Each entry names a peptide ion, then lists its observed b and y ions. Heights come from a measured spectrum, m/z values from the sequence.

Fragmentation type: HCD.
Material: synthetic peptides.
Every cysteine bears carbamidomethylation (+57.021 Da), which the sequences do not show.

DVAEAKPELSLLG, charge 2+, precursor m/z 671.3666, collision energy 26
189.123 76 y2
215.103 37 b2
286.140 21 b3
302.207 6 y3
389.239 3 y4
415.182 16 b4
477.251 5 b9²⁺
486.219 17 b5
520.767 28 b10²⁺
577.309 8 b11²⁺
614.314 4 b6
633.851 3 b12²⁺
728.419 8 y7
840.410 6 b8
856.514 7 y8
927.551 12 y9
953.494 13 b9
1040.526 62 b10
1056.594 8 y10
1127.631 14 y11
1153.610 100 b11

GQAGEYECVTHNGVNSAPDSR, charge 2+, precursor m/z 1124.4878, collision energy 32
175.119 11 y1
186.087 14 b2
262.151 100 y2
474.231 40 y4
545.268 15 y5
632.300 18 y6
735.294 12 b7
746.343 25 y7
757.344 11 y14²⁺
845.411 8 y8
902.433 32 y9
903.397 28 y16²⁺
996.429 11 y18²⁺
1016.476 42 y10
1031.948 15 y19²⁺
1153.534 34 y11
1232.500 9 b11
1254.582 46 y12
1346.543 11 b12
1353.651 17 y13
1403.564 8 b13
1513.681 14 y14
1642.724 9 y15
1986.825 8 b19

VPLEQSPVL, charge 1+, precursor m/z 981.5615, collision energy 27
197.128 14 b2
231.170 2 y2
310.213 6 b3
328.223 29 y3
415.255 20 y4
439.255 21 b4
543.314 9 y5
567.314 49 b5
654.346 100 b6
672.356 4 y6
751.398 12 b7
785.440 1 y7
850.467 33 b8
882.493 20 y8

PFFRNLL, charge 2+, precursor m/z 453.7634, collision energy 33
132.102 7 y1
245.128 7 b2
274.653 1 b4²⁺
331.674 7 b5²⁺
388.216 2 b6²⁺
515.330 7 y4
662.398 61 y5
775.425 5 b6
809.467 100 y6

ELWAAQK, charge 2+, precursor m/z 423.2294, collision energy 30
147.113 20 y1
243.134 9 b2
275.171 17 y2
302.166 6 y5²⁺
346.208 53 y3
417.246 100 y4
429.213 2 b3
603.325 79 y5
716.409 4 y6